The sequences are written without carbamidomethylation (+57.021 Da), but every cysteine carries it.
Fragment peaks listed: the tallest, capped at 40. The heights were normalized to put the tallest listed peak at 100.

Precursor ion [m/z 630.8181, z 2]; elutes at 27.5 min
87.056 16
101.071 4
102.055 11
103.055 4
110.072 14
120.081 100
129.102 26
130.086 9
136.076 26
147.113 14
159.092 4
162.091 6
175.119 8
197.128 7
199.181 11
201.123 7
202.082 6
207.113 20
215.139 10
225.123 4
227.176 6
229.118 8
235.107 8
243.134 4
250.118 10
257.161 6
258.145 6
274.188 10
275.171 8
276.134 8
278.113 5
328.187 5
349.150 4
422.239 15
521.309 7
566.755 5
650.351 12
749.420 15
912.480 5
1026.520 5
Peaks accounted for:
- y1 +K, 147.113
- y2 +Q, 275.171
- y3 +F, 422.239
- y4 +V, 521.309
- y5 +E, 650.351
- y6 +V, 749.420
- y7 +Y, 912.480
- y8 +N, 1026.520
- b2 +FS, 235.107
- b3 +N, 349.150
- y1-H2O, 129.102
- y1-NH3, 130.086
- y2-H2O, 257.161
- y2-NH3, 258.145
- a2, 207.113
- int(VE-CO), 201.123
- int(SN), 202.082
- int(VE), 229.118
- int(NY-CO), 250.118
- int(FQ), 276.134
- int(NY), 278.113
- int(VEV), 328.187
- N immonium, 87.056
- Q immonium, 101.071
- E immonium, 102.055
- F immonium, 120.081
- Y immonium, 136.076
Assignment: FSNYVEVFQK [99%]
Modifications: none | Chemical formula: C60H85N13O17 | Monoisotopic mass: 1259.6186 Da | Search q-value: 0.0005 | Species: Acetivibrio thermocellus | Precursor neutral mass: 1259.622 Da

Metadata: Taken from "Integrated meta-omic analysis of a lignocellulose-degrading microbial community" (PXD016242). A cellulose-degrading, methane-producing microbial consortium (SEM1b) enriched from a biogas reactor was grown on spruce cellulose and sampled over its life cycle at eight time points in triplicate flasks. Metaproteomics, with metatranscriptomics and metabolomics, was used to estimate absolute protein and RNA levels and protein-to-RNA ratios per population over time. Recorded for this sample: organism: SEM1b microbial consortium (Ruminiclostridium thermocellum, Coprothermobacter proteolyticus, Methanothermobacter thermautotrophicus and others); material: cells from culture; medium: spruce cellulose medium; time: 13 h. The enzyme used for digestion was trypsin. Spectra were recorded on Q Exactive using HCD fragmentation.